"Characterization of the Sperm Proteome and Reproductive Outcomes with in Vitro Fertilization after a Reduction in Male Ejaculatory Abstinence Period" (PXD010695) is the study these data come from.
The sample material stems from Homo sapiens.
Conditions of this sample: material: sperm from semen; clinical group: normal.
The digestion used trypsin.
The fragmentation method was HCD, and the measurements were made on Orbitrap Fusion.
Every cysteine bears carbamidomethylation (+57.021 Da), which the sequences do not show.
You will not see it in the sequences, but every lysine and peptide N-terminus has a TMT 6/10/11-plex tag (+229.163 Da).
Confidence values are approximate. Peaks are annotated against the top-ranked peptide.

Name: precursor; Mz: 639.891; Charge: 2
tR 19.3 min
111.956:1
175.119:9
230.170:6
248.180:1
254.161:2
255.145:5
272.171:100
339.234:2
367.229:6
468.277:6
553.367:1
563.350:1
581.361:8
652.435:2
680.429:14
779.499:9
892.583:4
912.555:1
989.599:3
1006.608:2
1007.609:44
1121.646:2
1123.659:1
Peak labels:
175.119: y1
272.171: y2
912.555: y8
367.229: b1
468.277: b2
581.361: b3
680.429: b4
779.499: b5
892.583: b6
1007.609: b7
254.161: y2-H2O
255.145: y2-NH3
563.350: b3-H2O
989.599: b7-H2O
339.234: a1
553.367: a3
652.435: a4
230.170: intact tag
Sequence: HTLVVLDPR, 99%
Elemental formula: C55[13C]4H100N15[15N]O15
Cleavages seen: 8 of 8
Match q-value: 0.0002
Taxon: Homo sapiens
Precursor neutral mass: 1277.767 Da
Residues the ladder does not order: none